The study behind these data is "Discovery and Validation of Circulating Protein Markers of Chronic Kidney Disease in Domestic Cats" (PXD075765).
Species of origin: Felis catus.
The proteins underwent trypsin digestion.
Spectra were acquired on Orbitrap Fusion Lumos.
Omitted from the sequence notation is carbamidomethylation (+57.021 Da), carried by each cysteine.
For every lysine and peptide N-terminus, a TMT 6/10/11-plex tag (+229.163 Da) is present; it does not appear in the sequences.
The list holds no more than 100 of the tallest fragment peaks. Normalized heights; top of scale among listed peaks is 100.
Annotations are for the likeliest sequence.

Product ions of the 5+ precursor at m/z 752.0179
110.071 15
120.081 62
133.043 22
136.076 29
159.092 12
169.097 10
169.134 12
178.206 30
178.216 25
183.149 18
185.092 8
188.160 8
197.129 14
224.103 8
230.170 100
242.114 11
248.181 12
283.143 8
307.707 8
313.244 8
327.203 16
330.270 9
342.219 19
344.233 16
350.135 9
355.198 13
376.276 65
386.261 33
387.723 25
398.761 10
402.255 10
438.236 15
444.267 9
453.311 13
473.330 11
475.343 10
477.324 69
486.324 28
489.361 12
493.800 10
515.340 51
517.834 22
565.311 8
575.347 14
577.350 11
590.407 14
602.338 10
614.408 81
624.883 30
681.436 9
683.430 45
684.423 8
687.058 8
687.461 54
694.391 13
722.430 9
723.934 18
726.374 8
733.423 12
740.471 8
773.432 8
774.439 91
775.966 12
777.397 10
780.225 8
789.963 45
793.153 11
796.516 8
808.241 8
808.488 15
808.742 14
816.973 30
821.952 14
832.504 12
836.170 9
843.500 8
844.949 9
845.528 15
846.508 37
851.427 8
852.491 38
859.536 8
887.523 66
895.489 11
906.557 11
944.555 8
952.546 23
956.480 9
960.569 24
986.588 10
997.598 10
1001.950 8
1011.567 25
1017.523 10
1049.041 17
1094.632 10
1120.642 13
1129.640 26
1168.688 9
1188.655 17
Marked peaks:
- y(1) +K, 376.276
- y(2) +T, 477.324
- y(3) +I, 590.407
- y(4) +P, 687.461
- y(4)²⁺, 344.233
- y(6) +GT, 845.528
- y(9)²⁺ +KED, 723.934
- y(10)²⁺ +W, 816.973
- y(11)²⁺ +A, 852.491
- y(13)²⁺ +TV, 952.546
- y(17)²⁺, 1129.640
- b(2) +AT, 402.255
- b(3) +L, 515.340
- b(4) +V, 614.408
- b(5) +C, 774.439
- b(6) +L, 887.523
- b(7) +V, 986.588
- b(9) +SD, 1188.655
- y(17)-H2O²⁺, 1120.642
- PS internal, 185.092
- PSG-H2O internal, 224.103
- PSG internal, 242.114
- SDF internal, 350.135
- PSGL internal, 355.198
- KED internal, 602.338
- imm F, 120.081
- imm C(cam), 133.043
- imm Y, 136.076
- imm W, 159.092
- tag ion, 230.170
Top hit: ATLVCLVSDFYPSGLTVAWKEDGTPITK - 99%
Formula: C164[13C]12H278N35[15N]3O49S; Error: +1.8 ppm; Intensity explained: 50%; Cleavages seen: 17 of 27; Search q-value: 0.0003